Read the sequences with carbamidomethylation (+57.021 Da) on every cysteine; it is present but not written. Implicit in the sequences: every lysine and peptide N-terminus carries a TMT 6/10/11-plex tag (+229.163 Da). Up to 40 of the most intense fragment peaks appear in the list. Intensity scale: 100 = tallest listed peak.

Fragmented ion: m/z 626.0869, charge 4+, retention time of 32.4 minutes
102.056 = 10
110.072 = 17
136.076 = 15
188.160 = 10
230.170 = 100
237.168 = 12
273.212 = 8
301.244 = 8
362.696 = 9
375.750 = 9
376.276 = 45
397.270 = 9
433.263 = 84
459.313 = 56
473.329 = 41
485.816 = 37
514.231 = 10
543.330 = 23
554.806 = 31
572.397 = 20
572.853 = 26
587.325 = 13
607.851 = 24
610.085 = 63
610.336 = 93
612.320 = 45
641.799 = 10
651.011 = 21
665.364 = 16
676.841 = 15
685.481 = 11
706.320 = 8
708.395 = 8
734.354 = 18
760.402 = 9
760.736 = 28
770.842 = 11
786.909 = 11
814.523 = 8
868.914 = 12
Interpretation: YKDQDDEDRELIM[Oxidation]K (0.99)
Mods: oxidation on M13; Calculated monoisotopic mass: 2500.3088 Da; Explained intensity: 62%; Cleavages seen: 7 of 13; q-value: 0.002; From protein: Ribosome quality control complex subunit NEMF (Nemf, Q8CCP0); Location: 872-885; Species: Mus musculus; Precursor neutral mass: 2500.318 Da; Order taken from the database: Y1-K2, Q4-D5, R9-M13
Labelled peaks: imm E 102.056, imm Y 136.076, tag ion 230.170, b2++ 375.750, y1 376.276, b3++ 433.263, y2-CH4SO 459.313, b5++ 554.806, y3-CH4SO 572.397, precursor-CH4SO++++ 610.085, precursor-CH4SO++++ M+1 610.336, b6++ 612.320, b7++ 676.841, y4-CH4SO 685.481, b8++ 734.354, y5-CH4SO 814.523

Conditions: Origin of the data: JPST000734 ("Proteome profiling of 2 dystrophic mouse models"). Sample from Mus musculus. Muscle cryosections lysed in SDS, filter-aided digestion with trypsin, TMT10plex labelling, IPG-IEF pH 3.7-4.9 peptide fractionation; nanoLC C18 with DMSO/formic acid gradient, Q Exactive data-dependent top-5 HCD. Sample details: strain: C57BL/6 background; material: tibialis anterior muscle; health: mixed: healthy and Duchenne muscular dystrophy models; multiplexed genotypes: wild type, mdx, mdx52 (3 mice each); fraction: IEF fraction 36. For digestion, trypsin was used. MS/MS on Q Exactive, fragmentation by HCD.